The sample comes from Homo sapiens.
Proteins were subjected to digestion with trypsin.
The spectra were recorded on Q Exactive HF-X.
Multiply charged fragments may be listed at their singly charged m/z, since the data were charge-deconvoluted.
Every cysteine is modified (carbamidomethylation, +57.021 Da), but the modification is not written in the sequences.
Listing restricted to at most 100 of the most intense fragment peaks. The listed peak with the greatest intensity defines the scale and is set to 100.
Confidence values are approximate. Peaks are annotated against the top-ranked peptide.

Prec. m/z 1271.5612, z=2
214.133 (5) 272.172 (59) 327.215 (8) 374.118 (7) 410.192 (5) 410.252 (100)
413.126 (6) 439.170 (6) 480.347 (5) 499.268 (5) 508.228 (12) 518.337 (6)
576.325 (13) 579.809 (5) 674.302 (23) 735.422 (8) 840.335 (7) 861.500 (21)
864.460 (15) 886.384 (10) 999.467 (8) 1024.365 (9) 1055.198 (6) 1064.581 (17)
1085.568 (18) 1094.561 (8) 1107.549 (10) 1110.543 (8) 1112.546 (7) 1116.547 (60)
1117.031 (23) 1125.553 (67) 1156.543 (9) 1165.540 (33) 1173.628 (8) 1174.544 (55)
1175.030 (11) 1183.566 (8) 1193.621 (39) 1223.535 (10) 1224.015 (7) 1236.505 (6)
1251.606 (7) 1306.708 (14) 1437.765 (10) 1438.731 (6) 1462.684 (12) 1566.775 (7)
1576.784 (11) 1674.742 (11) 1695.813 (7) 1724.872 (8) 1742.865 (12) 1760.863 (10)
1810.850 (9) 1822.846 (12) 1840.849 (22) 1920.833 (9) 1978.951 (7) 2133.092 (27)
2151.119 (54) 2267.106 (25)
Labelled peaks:
y6 735.422
y7 +E 864.460
y9 +SI 1064.581
y10 +E 1193.621
y11 +I 1306.708
y12 +M 1437.765
y13 +E 1566.775
y14 +E 1695.813
y15 +D 1810.850
Top candidate: ATEDGEEDEEMIESIENLEDLK(+4)
Conf.: good
Also possible: nothing close
Modifications: a SILAC label on K22
Chemical formula: C103H160[2H]4N24O48S
Calculated monoisotopic mass: 2541.1102 Da
Explained intensity: 12%
Cleavages seen: 9 of 21
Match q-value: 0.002
Protein: DNA replication licensing factor MCM2 (MCM2, P49736)
Organism: Homo sapiens
Precursor neutral mass: 2541.108 Da